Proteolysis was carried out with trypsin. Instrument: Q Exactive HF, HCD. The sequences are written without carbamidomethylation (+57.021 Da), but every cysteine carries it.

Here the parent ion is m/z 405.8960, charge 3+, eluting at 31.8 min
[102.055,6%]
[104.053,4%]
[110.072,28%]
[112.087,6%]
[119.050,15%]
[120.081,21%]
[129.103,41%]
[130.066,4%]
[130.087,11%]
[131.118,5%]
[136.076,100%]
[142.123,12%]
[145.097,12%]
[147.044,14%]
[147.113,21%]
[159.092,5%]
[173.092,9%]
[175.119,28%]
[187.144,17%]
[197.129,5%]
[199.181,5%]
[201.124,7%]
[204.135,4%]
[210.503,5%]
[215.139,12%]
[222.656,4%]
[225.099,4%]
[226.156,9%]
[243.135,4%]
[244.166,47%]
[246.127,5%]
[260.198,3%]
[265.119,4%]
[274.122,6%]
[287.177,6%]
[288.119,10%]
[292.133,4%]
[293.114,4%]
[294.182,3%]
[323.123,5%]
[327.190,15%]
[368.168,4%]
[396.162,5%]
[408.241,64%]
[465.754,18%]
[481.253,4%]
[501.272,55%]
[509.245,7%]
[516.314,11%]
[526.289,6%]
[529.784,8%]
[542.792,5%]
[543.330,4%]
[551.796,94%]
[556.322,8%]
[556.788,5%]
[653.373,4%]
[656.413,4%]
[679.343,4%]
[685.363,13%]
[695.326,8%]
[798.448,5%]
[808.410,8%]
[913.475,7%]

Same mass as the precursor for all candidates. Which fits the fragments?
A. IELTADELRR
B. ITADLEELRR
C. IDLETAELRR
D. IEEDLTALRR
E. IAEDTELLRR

B = ITADLEELRR. Matched fragment ions of the b and y series: 5 for A, 8 for B, 4 for C, 4 for D and 3 for E.

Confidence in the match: 0.99
Interpreted peaks: [(175.12, "y(1)"), (222.66, "y(3)++"), (287.18, "y(4)++"), (408.24, "y(6)++"), (465.75, "y(7)++"), (501.27, "y(8)++"), (551.80, "y(9)++"), (215.14, "b(2)"), (556.32, "y(4)-NH3"), (685.36, "y(5)-NH3"), (798.45, "y(6)-NH3"), (913.48, "y(7)-NH3"), (542.79, "y(9)-H2O++"), (197.13, "b(2)-H2O"), (187.14, "a(2)"), (288.12, "internal-TAD"), (102.06, "immonium E"), (112.09, "immonium R-NH3")]